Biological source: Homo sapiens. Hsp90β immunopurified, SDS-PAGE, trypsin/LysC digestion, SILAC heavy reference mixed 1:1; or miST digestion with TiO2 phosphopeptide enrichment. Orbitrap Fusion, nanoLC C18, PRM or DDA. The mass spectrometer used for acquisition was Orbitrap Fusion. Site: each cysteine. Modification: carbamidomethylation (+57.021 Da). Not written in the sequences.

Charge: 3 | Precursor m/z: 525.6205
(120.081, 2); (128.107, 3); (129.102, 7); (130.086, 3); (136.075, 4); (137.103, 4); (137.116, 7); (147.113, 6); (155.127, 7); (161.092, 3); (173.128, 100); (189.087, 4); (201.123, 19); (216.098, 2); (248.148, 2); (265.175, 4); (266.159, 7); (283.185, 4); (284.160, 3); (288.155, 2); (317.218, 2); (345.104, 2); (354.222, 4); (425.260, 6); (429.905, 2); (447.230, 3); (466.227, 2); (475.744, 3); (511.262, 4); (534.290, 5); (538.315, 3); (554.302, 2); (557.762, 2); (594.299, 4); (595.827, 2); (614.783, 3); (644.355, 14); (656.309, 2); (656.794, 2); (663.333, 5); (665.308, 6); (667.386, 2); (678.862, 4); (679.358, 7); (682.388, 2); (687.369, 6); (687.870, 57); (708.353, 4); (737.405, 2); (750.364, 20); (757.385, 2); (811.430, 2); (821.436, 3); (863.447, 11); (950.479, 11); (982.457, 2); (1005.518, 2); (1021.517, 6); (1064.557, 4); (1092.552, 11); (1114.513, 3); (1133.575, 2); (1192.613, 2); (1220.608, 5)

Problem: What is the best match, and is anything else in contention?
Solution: TVSPDR(+10.01)LELEAAQK(+8.01) - confident

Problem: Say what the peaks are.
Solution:
137.12 y1-H2O
155.13 y1
173.13 a2
201.12 b2
265.18 y2-H2O
266.16 y2-NH3
283.19 y2
284.16 VSP internal
288.16 b3
354.22 y3
425.26 y4
429.91 y11 3+
466.23 SPDR(+10.01) internal
538.32 y9 2+
554.30 y5
595.83 y10 2+
644.36 y11 2+
667.39 y6
678.86 y12-H2O 2+
679.36 y12-NH3 2+
687.87 y12 2+
737.41 y13 2+
1133.58 b10-NH3